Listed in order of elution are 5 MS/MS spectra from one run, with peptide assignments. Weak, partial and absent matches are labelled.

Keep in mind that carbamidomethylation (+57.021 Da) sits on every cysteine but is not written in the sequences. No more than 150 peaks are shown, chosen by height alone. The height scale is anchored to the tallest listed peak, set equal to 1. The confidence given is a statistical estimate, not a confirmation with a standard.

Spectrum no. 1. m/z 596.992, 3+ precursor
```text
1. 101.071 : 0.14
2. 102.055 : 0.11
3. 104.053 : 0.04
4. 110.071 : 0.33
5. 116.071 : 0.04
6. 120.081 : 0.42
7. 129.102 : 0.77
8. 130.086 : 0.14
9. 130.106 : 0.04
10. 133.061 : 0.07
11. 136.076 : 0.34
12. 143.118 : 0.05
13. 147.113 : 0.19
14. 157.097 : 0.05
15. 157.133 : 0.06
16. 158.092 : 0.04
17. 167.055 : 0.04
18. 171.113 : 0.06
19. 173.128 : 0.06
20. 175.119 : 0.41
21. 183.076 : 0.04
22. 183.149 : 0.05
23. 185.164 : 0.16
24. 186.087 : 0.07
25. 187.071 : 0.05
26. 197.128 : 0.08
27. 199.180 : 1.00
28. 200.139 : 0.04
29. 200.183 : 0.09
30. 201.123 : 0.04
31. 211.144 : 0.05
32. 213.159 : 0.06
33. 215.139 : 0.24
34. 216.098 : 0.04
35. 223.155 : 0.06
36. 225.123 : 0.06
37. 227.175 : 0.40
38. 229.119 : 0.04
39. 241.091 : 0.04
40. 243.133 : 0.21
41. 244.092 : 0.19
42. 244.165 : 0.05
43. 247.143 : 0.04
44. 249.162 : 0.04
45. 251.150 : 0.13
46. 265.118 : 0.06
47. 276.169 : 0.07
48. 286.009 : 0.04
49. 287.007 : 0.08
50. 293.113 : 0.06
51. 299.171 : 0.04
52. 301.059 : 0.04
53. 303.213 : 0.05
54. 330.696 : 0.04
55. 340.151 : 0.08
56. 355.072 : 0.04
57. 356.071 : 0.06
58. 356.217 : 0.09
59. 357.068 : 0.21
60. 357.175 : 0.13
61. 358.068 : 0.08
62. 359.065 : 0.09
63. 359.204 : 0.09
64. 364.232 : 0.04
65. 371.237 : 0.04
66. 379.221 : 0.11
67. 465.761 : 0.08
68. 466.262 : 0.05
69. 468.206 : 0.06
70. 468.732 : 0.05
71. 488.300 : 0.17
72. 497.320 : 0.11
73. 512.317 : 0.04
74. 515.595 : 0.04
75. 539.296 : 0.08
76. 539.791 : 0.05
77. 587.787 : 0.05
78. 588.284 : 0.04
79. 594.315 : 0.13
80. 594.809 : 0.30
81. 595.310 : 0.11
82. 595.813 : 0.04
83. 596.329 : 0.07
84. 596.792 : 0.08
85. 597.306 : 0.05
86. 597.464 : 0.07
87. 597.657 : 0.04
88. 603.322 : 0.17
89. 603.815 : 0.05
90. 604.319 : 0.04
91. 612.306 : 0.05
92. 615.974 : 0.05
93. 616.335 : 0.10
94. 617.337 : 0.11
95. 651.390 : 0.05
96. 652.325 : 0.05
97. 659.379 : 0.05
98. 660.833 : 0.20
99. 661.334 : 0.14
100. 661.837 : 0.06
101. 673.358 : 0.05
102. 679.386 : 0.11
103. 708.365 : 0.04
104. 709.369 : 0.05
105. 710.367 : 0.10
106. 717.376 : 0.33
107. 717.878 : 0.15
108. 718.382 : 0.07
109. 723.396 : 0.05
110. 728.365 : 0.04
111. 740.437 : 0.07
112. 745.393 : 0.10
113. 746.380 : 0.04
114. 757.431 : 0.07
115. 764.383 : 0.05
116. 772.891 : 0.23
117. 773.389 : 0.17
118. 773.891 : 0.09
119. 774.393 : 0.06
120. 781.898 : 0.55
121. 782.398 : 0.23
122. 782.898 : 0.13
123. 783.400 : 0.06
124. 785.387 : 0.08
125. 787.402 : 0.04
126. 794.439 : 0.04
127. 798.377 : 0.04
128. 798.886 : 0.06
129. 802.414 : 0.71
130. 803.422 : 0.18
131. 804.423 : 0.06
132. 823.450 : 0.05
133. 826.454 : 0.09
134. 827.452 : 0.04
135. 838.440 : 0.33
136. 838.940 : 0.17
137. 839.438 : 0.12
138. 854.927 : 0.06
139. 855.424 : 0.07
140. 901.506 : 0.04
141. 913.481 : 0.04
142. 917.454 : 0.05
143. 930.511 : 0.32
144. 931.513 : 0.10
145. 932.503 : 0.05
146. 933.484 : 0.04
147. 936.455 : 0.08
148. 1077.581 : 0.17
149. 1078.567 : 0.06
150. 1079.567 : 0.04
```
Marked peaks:
- 175.119: y(1)
- 303.213: y(2)
- 617.337: y(5)
- 745.393: y(6)
- 802.414: y(7)
- 930.511: y(8)
- 465.761: y(8) 2+
- 1077.581: y(9)
- 539.296: y(9) 2+
- 603.322: y(10) 2+
- 660.833: y(11) 2+
- 717.376: y(12) 2+
- 781.898: y(13) 2+
- 838.440: y(14) 2+
- 227.175: b(2)
- 356.217: b(3)
- 158.092: y(1)-NH3
- 728.365: y(6)-NH3
- 785.387: y(7)-NH3
- 913.481: y(8)-NH3
- 594.809: y(10)-NH3 2+
- 652.325: y(11)-NH3 2+
- 772.891: y(13)-H2O 2+
- 199.180: a(2)
- 186.087: int. GQ
- 187.071: int. Q[Deamidated]G
- 201.123: int. LD-CO
- 215.139: int. LE-CO
- 216.098: int. DQ-CO
- 225.123: int. LE-H2O
- 229.119: int. LD
- 243.133: int. LE
- 244.092: int. DQ
- 276.169: int. FK
- 357.175: int. LDQ
- 101.071: immonium Q
- 102.055: immonium E
- 120.081: immonium F
- 200.183: a(2) 13C
- 466.262: y(8) 2+ 13C
- 595.310: y(10)-NH3 2+ 13C
- 595.813: y(10)-NH3 2+ 13C2
- 661.334: y(11) 2+ 13C
- 661.837: y(11) 2+ 13C2
- 717.878: y(12) 2+ 13C
- 718.382: y(12) 2+ 13C2
- 773.389: y(13)-H2O 2+ 13C
- 773.891: y(13)-H2O 2+ 13C2
- 774.393: y(13)-H2O 2+ 13C3
- 782.398: y(13) 2+ 13C
- 782.898: y(13) 2+ 13C2
- 783.400: y(13) 2+ 13C3
- 803.422: y(7) 13C
- 804.423: y(7) 13C2
- 838.940: y(14) 2+ 13C
- 839.438: y(14) 2+ 13C2
- 931.513: y(8) 13C
What it could be:
#1 ILELDQFKGQQ[Deamidated]GQKR, probability 0.90
#2 ILELDQFKGQQGQ[Deamidated]KR, probability 0.05
Same sequence; the site is what is uncertain.

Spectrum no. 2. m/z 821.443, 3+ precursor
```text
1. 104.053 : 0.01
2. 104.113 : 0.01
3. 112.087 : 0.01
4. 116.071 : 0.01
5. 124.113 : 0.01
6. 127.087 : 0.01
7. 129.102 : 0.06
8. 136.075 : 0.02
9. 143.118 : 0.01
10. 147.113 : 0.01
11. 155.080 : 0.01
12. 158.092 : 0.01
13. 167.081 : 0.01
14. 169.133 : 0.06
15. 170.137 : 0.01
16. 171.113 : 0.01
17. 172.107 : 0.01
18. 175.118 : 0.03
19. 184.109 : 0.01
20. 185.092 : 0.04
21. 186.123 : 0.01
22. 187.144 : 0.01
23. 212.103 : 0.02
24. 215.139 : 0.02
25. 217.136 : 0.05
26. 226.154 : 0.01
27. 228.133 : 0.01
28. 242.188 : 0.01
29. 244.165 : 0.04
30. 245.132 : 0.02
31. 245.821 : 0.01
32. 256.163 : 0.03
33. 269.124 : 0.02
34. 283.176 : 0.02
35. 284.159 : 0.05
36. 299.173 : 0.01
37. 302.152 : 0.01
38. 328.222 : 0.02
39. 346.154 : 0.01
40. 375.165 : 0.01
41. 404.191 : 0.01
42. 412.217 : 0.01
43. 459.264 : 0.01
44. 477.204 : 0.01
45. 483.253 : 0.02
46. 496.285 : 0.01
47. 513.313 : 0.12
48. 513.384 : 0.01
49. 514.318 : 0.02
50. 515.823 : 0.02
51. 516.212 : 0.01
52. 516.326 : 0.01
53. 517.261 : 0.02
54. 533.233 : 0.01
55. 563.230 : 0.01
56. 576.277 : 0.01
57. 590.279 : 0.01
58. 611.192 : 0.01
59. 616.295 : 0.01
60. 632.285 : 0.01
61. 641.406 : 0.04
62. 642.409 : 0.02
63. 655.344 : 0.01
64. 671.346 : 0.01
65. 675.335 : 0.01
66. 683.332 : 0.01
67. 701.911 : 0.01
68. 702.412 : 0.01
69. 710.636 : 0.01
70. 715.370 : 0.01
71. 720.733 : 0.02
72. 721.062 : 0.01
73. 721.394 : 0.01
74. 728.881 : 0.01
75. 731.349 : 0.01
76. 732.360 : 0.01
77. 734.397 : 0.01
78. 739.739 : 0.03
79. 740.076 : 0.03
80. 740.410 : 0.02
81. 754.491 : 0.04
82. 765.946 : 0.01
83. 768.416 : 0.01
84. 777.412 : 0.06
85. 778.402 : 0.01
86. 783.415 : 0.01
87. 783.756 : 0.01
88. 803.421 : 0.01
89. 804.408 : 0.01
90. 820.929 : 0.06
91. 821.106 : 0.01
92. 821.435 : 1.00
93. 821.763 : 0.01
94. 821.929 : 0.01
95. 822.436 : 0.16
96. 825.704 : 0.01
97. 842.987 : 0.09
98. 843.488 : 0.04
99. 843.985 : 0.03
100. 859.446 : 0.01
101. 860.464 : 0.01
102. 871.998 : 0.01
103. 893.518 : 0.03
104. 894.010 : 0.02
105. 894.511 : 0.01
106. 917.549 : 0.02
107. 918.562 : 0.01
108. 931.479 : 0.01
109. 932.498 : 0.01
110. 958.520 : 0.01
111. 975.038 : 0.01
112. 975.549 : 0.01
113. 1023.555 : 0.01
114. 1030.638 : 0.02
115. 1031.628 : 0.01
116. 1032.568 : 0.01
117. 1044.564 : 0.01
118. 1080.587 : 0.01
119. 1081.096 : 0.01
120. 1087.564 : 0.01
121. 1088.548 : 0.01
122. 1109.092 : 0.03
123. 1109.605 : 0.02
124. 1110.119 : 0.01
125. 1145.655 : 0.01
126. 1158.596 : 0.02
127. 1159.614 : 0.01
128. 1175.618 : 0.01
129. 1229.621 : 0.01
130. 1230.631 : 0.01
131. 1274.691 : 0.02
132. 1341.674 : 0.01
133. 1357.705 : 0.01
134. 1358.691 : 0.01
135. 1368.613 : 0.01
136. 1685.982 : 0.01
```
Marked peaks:
- 175.118: y(1)
- 513.313: y(4)
- 641.406: y(5)
- 754.491: y(6)
- 917.549: y(7)
- 1030.638: y(8)
- 515.823: y(8) 2+
- 1145.655: y(9)
- 1274.691: y(10)
- 701.911: y(11) 2+
- 765.946: y(12) 2+
- 842.987: y(14) 2+
- 893.518: y(15) 2+
- 975.038: y(16) 2+
- 1080.587: y(18) 2+
- 720.733: y(18) 3+
- 1109.092: y(19) 2+
- 739.739: y(19) 3+
- 783.415: y(20) 3+
- 245.132: b(2)
- 302.152: b(3)
- 1023.555: b(18) 2+
- 158.092: y(1)-NH3
- 496.285: y(4)-NH3
- 217.136: a(2)
- 821.106: parent 3+
- 269.124: int. GPN
- 283.176: int. PGK
- 375.165: int. PNY
- 104.053: immonium M
- 112.087: immonium R-NH3
- 136.075: immonium Y
- 514.318: y(4) 13C
- 516.326: y(8) 2+ 13C
- 642.409: y(5) 13C
- 702.412: y(11) 2+ 13C
- 721.062: y(18) 3+ 13C
- 721.394: y(18) 3+ 13C2
- 740.076: y(19) 3+ 13C
- 740.410: y(19) 3+ 13C2
- 783.756: y(20) 3+ 13C
- 821.435: parent 3+ 13C
- 821.763: parent 3+ 13C2
- 843.488: y(14) 2+ 13C
- 843.985: y(14) 2+ 13C2
- 1081.096: y(18) 2+ 13C
What it could be:
#1 IMGPNYTPGKKEDLYLKPIQR via the M+1 peak, probability 0.45
#2 IMGPN[Deamidated]YTPGKKEDLYLKPIQR, probability 0.45
Deamidation and a 13C precursor both add about 1 Da.

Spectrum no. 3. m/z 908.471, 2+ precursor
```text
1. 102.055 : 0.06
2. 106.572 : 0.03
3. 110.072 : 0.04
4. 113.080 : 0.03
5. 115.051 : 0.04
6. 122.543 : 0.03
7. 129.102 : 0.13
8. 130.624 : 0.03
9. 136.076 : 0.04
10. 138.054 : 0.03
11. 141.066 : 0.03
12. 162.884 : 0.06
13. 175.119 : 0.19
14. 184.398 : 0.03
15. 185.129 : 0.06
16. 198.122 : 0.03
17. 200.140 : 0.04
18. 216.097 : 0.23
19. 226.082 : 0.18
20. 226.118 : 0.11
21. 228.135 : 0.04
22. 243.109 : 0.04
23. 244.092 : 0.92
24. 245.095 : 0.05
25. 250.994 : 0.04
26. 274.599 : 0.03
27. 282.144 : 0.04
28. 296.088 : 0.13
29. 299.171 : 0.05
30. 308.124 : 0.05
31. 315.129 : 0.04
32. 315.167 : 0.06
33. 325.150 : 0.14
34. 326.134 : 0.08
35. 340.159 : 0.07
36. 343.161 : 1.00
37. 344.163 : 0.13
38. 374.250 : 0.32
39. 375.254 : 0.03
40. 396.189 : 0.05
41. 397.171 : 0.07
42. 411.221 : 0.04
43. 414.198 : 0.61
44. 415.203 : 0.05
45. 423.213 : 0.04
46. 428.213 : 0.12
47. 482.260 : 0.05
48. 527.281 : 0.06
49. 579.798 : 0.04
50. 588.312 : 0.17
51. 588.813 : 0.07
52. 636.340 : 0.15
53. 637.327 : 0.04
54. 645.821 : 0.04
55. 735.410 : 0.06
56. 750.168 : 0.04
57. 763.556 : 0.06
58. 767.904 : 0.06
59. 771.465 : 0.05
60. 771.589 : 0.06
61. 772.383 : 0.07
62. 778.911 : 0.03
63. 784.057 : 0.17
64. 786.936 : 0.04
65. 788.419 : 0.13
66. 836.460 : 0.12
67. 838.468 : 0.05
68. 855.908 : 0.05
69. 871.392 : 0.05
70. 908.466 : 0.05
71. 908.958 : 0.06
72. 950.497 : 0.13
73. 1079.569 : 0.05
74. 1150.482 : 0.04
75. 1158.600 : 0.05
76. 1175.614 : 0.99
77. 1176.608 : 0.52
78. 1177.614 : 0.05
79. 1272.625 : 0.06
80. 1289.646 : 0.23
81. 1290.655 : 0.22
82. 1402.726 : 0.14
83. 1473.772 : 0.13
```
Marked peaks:
- 175.119: y(1)
- 374.250: y(3)
- 636.340: y(5)
- 735.410: y(6)
- 836.460: y(7)
- 950.497: y(8)
- 1175.614: y(10)
- 588.312: y(10) 2+
- 1289.646: y(11)
- 1402.726: y(12)
- 1473.772: y(13)
- 786.936: y(14) 2+
- 244.092: b(2)
- 343.161: b(3)
- 414.198: b(4)
- 527.281: b(5)
- 1158.600: y(10)-NH3
- 579.798: y(10)-NH3 2+
- 1272.625: y(11)-NH3
- 226.082: b(2)-H2O
- 325.150: b(3)-H2O
- 326.134: b(3)-NH3
- 396.189: b(4)-H2O
- 397.171: b(4)-NH3
- 216.097: a(2)
- 315.167: a(3)
- 908.466: parent 2+
- 185.129: int. AL
- 198.122: int. PQ-CO
- 200.140: int. AK
- 226.118: int. PQ
- 228.135: int. LN
- 243.109: int. QN
- 299.171: int. ALN
- 340.159: int. NPQ
- 245.095: b(2) 13C
- 344.163: b(3) 13C
- 375.254: y(3) 13C
- 415.203: b(4) 13C
- 588.813: y(10) 2+ 13C
- 1176.608: y(10) 13C
- 1177.614: y(10) 13C2
- 1290.655: y(11) 13C
What it could be:
#1 NQ[Deamidated]VALNPQNTVFDAKR, probability 0.85
#2 N[Deamidated]QVALNPQNTVFDAKR, probability 0.10
Same sequence; the site is what is uncertain.

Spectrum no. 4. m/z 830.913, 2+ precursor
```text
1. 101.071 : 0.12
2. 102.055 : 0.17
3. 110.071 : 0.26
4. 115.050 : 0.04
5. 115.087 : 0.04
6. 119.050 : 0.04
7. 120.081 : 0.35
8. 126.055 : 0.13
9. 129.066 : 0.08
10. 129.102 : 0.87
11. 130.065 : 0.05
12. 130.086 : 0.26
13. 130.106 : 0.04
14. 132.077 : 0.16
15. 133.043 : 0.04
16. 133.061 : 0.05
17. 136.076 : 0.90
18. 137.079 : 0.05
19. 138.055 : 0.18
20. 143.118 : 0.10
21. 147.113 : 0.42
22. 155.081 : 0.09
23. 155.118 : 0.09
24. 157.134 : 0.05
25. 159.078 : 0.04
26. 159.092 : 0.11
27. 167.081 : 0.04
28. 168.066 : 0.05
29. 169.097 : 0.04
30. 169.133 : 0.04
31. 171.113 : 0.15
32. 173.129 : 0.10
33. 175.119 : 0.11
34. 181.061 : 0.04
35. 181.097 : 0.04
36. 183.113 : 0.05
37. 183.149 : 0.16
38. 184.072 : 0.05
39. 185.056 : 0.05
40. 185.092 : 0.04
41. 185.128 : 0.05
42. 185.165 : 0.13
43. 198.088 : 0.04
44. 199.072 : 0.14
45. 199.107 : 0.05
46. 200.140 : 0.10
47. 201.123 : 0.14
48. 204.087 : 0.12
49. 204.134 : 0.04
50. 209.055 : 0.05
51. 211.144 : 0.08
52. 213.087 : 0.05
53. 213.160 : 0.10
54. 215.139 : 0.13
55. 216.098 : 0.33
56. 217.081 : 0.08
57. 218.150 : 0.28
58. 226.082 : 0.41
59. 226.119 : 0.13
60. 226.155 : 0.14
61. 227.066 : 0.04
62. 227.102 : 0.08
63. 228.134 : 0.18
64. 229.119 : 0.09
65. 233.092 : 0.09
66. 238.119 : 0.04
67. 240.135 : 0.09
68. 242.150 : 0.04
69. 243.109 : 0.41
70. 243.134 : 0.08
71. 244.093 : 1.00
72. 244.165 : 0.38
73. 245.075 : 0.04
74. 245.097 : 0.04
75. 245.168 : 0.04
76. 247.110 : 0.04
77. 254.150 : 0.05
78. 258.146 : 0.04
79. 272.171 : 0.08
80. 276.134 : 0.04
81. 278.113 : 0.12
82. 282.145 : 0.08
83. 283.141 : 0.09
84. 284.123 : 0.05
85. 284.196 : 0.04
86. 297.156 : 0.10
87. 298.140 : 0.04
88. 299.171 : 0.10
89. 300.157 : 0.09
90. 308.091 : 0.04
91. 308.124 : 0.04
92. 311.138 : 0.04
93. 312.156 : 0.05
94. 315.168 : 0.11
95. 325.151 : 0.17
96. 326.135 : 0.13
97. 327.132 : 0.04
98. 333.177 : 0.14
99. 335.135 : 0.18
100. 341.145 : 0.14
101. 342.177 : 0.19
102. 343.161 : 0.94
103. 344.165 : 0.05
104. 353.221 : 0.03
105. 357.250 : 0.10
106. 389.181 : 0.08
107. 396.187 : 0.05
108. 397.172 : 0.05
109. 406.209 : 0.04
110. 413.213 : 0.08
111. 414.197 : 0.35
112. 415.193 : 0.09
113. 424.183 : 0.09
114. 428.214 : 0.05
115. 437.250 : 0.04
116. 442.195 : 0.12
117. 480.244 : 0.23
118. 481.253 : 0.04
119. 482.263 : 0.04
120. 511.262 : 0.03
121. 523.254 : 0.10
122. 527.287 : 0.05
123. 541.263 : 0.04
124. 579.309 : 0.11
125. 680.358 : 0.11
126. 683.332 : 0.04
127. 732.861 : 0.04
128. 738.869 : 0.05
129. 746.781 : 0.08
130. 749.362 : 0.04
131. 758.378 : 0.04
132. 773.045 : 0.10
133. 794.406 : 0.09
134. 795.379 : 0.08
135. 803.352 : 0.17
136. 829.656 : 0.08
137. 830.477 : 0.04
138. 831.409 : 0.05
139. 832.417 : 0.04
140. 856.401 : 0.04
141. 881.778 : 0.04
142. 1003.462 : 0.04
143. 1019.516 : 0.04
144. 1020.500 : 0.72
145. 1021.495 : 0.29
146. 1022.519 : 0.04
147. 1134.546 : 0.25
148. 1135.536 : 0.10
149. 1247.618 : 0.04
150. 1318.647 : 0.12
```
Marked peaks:
- 147.113: y(1)
- 218.150: y(2)
- 333.177: y(3)
- 480.244: y(4)
- 579.309: y(5)
- 680.358: y(6)
- 794.406: y(7)
- 1020.500: y(9)
- 1134.546: y(10)
- 1247.618: y(11)
- 1318.647: y(12)
- 244.093: b(2)
- 343.161: b(3)
- 414.197: b(4)
- 527.287: b(5)
- 129.102: y(1)-H2O
- 130.086: y(1)-NH3
- 200.140: y(2)-H2O
- 201.123: y(2)-NH3
- 1003.462: y(9)-NH3
- 226.082: b(2)-H2O
- 227.066: b(2)-NH3
- 325.151: b(3)-H2O
- 326.135: b(3)-NH3
- 396.187: b(4)-H2O
- 397.172: b(4)-NH3
- 216.098: a(2)
- 315.168: a(3)
- 143.118: int. VA-CO
- 157.134: int. AL-CO
- 171.113: int. VA
- 185.128: int. AL
- 199.107: int. PQ[Deamidated]-CO
- 227.102: int. PQ[Deamidated]
- 228.134: int. LN
- 229.119: int. Q[Deamidated]V
- 284.196: int. VAL
- 299.171: int. ALN
- 300.157: int. Q[Deamidated]VA
- 341.145: int. NPQ[Deamidated]
- 442.195: int. PQ[Deamidated]NT
- 541.263: int. PQ[Deamidated]NTV
- 120.081: immonium F
- 130.106: y(1)-H2O 13C
- 245.097: b(2) 13C
- 344.165: b(3) 13C
- 1021.495: y(9) 13C
What it could be:
#1 NQ[Deamidated]VALNPQ[Deamidated]NTVFDAK, probability 0.50
#2 N[Deamidated]QVALNPQ[Deamidated]NTVFDAK, probability 0.30
#3 NQ[Deamidated]VALNPQN[Deamidated]TVFDAK, probability 0.10
#4 N[Deamidated]QVALNPQN[Deamidated]TVFDAK, probability 0.05
Same sequence; the site is what is uncertain.

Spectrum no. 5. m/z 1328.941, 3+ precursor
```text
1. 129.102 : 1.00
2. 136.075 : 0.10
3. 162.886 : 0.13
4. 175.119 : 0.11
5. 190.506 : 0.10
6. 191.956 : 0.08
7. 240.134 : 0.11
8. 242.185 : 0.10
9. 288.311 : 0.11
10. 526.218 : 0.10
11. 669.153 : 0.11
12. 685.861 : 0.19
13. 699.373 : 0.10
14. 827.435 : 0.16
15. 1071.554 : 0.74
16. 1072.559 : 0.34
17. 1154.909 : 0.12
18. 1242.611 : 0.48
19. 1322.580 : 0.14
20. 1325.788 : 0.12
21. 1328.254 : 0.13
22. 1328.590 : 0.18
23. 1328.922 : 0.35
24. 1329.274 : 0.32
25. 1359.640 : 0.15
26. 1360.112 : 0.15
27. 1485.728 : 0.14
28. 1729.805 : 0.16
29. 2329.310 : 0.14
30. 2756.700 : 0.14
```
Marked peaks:
- 175.119: y(1)
- 699.373: y(5)
- 827.435: y(6)
- 1071.554: y(8)
- 1242.611: y(10)
- 685.861: y(11) 2+
- 1485.728: y(12)
- 242.185: b(2)
- 1322.580: parent-NH3 3+
- 1328.254: parent 3+
- 136.075: immonium Y
- 1072.559: y(8) 13C
- 1328.590: parent 3+ 13C
- 1328.922: parent 3+ 13C2
What it could be:
#1 LKEEEDEYETSGEGQDIWDMLDKGNPFQFYLTR via the M+2 peak, probability 0.85
#2 another sequence or form, probability 0.15

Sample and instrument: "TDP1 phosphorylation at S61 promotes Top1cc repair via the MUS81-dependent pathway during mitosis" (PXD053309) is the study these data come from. The origin of the sample is Homo sapiens. Digested with trypsin. Note that the data were acquired on Q Exactive with HCD fragmentation.